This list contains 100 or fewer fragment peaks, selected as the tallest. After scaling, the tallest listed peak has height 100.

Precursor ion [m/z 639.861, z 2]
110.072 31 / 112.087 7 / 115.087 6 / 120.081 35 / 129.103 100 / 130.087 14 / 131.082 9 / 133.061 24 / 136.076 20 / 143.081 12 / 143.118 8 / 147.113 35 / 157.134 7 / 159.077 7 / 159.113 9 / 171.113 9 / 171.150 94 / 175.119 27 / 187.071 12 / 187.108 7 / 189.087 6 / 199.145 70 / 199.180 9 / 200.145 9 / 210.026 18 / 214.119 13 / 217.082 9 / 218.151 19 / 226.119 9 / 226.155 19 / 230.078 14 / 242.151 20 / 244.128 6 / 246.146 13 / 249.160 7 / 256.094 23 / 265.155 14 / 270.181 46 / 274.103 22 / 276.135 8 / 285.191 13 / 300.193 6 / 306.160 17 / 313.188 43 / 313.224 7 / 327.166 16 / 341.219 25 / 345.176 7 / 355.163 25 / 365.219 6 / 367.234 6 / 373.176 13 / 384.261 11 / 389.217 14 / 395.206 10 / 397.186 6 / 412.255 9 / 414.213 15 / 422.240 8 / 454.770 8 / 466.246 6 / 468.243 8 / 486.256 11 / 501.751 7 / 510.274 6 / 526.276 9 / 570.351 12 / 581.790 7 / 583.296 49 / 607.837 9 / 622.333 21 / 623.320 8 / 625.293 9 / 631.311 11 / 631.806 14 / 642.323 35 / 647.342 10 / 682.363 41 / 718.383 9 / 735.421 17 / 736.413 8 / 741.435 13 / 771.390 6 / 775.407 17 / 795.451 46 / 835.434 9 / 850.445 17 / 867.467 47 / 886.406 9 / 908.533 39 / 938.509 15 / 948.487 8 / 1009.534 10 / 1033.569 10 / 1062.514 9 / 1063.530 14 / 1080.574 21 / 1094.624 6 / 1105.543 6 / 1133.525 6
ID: VVAAAPKPQGNIN [99%]
Modified residues: none | Elemental formula: C56H95N17O17 | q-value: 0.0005 | Protein: RxLR effector protein (Esi_0022_0100, D8LIG5) | Protein positions: 214-226 | Peptide ends: one end was not made by the enzyme | Stretches of unproven order: P6-K7, P8-N11
Interpreted peaks: {"133.061": "y1", "171.150": "a2", "199.145": "b2", "200.145": "b2 iso1", "214.119": "internal AAA", "242.151": "internal VAA", "246.146": "y2", "270.181": "b3", "313.188": "internal VAAA", "313.224": "a4", "341.219": "b4", "384.261": "a5", "397.186": "internal PQGN", "412.255": "b5", "622.333": "internal PKPQGN", "625.293": "y6-NH3", "642.323": "y6", "850.445": "y8-NH3", "867.467": "y8", "938.509": "y9", "1009.534": "y10", "1033.569": "b11", "1080.574": "y11"}

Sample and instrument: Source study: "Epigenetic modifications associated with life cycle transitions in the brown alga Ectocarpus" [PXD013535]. Taxon: Ectocarpus siliculosus. Sample details: strain: Ec32; material: histones from isolated nuclei; extract: acid-extracted histones, SDS-PAGE gel band, protease digest. Protease: trypsin. Data were collected with HCD fragmentation on Q Exactive HF-X.